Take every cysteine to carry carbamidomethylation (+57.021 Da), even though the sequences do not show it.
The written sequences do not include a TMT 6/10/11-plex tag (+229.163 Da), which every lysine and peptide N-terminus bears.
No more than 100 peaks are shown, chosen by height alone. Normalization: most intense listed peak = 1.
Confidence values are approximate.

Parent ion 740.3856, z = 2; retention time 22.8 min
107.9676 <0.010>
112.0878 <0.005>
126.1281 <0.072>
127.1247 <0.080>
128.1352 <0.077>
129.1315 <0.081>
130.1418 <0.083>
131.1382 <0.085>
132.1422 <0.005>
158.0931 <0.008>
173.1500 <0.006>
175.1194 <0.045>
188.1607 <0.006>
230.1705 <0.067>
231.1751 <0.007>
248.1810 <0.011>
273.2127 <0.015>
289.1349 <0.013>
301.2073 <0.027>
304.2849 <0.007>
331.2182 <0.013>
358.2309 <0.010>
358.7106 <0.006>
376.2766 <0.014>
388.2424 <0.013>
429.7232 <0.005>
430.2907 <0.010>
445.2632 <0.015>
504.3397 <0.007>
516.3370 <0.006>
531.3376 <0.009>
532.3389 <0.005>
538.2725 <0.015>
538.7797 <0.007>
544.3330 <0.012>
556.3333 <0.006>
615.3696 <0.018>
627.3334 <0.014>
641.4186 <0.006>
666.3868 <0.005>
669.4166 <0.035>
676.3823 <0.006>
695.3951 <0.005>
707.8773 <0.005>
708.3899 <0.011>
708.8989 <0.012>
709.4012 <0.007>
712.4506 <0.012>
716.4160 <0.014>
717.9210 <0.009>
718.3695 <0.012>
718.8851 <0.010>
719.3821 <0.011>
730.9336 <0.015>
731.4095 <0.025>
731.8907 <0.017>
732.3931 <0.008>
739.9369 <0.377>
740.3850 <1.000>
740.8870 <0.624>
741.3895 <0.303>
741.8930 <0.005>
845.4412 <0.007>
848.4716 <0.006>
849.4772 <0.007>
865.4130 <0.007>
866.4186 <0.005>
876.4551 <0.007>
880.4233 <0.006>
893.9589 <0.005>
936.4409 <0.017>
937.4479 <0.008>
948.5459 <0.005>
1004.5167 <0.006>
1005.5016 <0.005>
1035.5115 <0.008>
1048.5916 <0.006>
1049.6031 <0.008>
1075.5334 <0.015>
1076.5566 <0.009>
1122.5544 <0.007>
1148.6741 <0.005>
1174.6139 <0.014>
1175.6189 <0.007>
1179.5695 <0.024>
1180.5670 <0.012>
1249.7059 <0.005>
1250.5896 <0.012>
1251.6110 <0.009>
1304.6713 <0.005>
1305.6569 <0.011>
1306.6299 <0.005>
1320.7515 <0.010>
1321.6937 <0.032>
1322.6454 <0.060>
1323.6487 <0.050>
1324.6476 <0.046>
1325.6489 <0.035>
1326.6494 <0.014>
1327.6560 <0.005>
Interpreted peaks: 175.12 -> y1+, 865.41 -> y7+, 936.44 -> y8+, 1035.51 -> y9+, 1122.55 -> y10+, 1179.57 -> y11+, 301.21 -> b1+, 358.23 -> b2+, 445.26 -> b3+, 544.33 -> b4+, 615.37 -> b5+, 716.42 -> b6+, 876.46 -> b7+, 1004.52 -> b8+, 1075.53 -> b9+, 1174.61 -> b10+, 1305.66 -> b11+, 158.09 -> y1-NH3+, 289.13 -> y2-NH3+, 273.21 -> a1+, 516.34 -> a4+, 740.39 -> precursor++, 112.09 -> imm. R-NH3, 230.17 -> cleaved tag, 126.13 -> reporter, 127.12 -> reporter, 128.14 -> reporter, 129.13 -> reporter, 130.14 -> reporter, 131.14 -> reporter, 132.14 -> reporter 13C, 231.18 -> cleaved tag 13C, 740.89 -> precursor++ 13C, 741.39 -> precursor++ 13C2, 741.89 -> precursor++ 13C3, 866.42 -> y7+ 13C, 937.45 -> y8+ 13C, 1175.62 -> b10+ 13C, 1180.57 -> y11+ 13C
Match: AGSVATCQAVMR [near certain, 99%]
Mods: only the fixed ones
Intensity explained: 72%
Cleavages seen: 11 of 11
Measured neutral mass: 1478.757 Da
Order not fixed by the main ion series: none

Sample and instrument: Sample organism: Rattus norvegicus. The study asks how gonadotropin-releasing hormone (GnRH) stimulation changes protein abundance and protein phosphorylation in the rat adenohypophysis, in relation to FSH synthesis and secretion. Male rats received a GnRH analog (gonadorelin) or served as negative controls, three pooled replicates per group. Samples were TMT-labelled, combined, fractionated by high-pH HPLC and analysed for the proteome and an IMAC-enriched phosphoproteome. Conditions of this sample: material: adenohypophysis; multiplexed conditions: negative control and GnRH (gonadorelin) treated. enzyme=trypsin. Recorded with HCD fragmentation (instrument: Q Exactive HF).